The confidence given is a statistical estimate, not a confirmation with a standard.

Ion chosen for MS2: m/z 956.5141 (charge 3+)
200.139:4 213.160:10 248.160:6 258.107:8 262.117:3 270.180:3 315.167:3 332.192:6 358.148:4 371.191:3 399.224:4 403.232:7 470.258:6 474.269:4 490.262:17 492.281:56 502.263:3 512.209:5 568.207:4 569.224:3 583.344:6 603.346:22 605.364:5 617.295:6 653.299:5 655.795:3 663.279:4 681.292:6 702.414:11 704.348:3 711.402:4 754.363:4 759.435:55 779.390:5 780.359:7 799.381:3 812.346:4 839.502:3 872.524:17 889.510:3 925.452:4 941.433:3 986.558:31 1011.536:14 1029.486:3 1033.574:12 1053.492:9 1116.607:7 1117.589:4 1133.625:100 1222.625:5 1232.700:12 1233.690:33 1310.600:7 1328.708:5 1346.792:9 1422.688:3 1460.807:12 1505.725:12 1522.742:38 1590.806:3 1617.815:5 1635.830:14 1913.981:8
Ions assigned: y3 332.192; y4 403.232; y5 490.262; y6 603.346; y7 702.414; y8 759.435; y9 872.524; y10 986.558; y11 1133.625; y12 1232.700; y14 1460.807; b2 213.160; b3 270.180; b4 399.224; b5 470.258; b6 583.344; b7 711.402; b8 839.502; b9 1011.536; b11 1222.625; b14 1522.742; b15 1635.830; y2-H2O 200.139; y3-NH3 315.167; y11-NH3 1116.607; b14-NH3 1505.725; b15-H2O 1617.815; int(GEA) 258.107; int(FN) 262.117; int(GEAL) 371.191; int(LVFN) 474.269; int(PNNAD) 512.209
Top hit: LVGEALQKD[Carbamidomethyl]PNNADLVFNLGVLSANAK [65%]; or LVGEALQK[Carbamidomethyl]DPNNADLVFNLGVLSANAK [10%]
These differ only in where the modification sits.
Neutral mass: 2866.520 Da

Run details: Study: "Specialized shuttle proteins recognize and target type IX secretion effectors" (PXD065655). The sample was taken from Flavobacterium johnsoniae. Sample conditions: strain: CJ1827 (streptomycin-resistant derivative of ATCC 17061); material: cell lysate; medium: Casitone Yeast Extract (CYE); extract: anti-GFP co-immunoprecipitation after DSSO cross-linking. Proteins were cut into peptides with trypsin. Instrument used: Q Exactive Plus. Fragments with a clear isotope pattern were recalculated as singly charged ions.